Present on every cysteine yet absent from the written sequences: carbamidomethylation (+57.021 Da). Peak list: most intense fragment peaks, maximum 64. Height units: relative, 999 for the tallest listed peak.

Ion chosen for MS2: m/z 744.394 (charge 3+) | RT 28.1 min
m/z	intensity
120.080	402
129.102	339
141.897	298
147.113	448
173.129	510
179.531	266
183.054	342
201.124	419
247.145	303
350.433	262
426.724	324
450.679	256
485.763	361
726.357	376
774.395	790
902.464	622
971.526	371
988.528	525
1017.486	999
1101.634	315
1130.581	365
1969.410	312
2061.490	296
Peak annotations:
| m/z | ion |
|---|---|
| 129.102 | y1-H2O+ |
| 147.113 | y1+ |
| 173.129 | a2+ |
| 201.124 | b2+ |
| 485.763 | b9-H2O++ |
| 774.395 | y7+ |
| 902.464 | y9+ |
| 988.528 | b9+ |
| 1017.486 | y10+ |
| 1101.634 | b10+ |
| 1130.581 | y11+ |
Assignment: ISITKENTTIIDGAGEEQAIK (confidence 90%)
Modifications: none; Elemental formula: C95H163N25O36; Theoretical neutral mass: 2230.1693 Da; Intensity explained: 60%; Cleavages seen: 7 of 20; Observed mass: 2230.160 Da; Order taken from the database: I1-S2, I3-T9, G13-A14, G15-I20

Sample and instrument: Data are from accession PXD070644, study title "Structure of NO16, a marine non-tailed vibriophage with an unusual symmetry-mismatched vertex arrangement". Species in the dataset: Vibrio anguillarum and Elsinorevirus NO16. Conditions of this sample: material: SDS-PAGE gel band (60 kDa) of purified phage preparation; extract: in-gel trypsin digestion. Digestion of the proteins employed trypsin. Note that the data were acquired on Orbitrap Exploris 240 with HCD fragmentation.